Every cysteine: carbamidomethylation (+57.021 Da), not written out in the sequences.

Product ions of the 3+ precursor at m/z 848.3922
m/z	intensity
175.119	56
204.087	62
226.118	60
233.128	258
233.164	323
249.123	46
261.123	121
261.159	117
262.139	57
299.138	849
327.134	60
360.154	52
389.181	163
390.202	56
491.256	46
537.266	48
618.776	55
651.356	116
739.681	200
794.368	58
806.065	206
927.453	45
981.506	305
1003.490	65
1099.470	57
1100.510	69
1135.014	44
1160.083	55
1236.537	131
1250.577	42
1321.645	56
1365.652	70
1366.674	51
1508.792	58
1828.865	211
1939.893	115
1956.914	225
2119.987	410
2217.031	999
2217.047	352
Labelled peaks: none made
Proposed peptide: no reliable match
Observed mass: 2542.155 Da

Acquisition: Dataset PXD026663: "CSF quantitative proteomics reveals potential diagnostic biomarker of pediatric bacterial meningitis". The biological material was derived from Homo sapiens. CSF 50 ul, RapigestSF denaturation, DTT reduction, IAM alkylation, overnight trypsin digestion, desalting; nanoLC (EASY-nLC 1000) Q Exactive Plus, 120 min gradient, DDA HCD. Digestion: trypsin. Note that fragments of known charge are reported as if singly charged.